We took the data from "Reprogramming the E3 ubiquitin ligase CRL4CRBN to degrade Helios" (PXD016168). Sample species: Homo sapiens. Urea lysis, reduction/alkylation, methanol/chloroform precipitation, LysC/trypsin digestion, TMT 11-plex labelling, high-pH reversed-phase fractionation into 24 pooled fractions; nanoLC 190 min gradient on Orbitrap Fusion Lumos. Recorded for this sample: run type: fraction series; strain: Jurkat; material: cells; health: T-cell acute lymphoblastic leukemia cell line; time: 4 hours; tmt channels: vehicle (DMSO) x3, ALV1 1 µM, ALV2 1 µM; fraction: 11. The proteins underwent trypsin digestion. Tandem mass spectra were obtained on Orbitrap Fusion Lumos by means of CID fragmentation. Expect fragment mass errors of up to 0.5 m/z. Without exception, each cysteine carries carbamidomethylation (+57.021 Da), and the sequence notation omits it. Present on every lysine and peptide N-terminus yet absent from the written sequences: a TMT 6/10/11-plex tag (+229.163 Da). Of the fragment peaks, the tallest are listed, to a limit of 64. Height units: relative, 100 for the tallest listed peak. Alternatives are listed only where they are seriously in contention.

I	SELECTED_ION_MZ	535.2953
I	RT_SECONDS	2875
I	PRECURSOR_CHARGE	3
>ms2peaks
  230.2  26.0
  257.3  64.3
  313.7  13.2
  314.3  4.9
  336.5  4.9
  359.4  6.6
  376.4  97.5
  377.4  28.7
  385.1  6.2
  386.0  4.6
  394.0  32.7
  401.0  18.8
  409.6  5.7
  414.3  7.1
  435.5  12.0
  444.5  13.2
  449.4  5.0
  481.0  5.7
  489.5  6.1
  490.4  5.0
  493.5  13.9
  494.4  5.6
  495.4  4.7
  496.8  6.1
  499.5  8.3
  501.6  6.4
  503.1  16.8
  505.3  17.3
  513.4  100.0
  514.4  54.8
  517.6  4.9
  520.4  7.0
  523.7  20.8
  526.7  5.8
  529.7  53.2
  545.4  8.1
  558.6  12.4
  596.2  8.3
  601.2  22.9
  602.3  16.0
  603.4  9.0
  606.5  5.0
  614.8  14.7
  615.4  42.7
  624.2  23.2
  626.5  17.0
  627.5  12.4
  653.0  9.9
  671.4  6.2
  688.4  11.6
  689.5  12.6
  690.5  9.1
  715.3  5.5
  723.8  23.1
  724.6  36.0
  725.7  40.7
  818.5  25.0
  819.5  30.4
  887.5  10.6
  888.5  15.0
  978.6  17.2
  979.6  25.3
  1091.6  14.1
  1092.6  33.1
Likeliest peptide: ALMGSECLHK (prob. 99%)
Modifications: only the fixed ones
Calculated monoisotopic mass: 1602.8628 Da
Error: +0.8 ppm
Share of listed intensity explained: 45%
Backbone bonds with an ion: 8 of 9
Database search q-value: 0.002
Source protein: Rap1 GTPase-GDP dissociation stimulator 1 (RAP1GDS1, P52306)
Protein positions: 561-570
Taxon: Homo sapiens
Precursor neutral mass: 1602.864 Da
Stretches of unproven order: G4-S5
Ions assigned:
513.4: y2+
376.4: y1+
257.3: y2++
529.7: precursor-H2O+++
394.0: y4++
377.4: y1+ iso1
818.5: b6+
401.0: b6-H2O++
978.6: b7+
626.5: y3+
614.8: b9++
1091.6: b8+
689.5: b5+
435.5: y9+++
596.2: y8++
545.4: b3+
414.3: b2+
671.4: b5-H2O+
449.4: y5-H2O++
336.5: b5-H2O++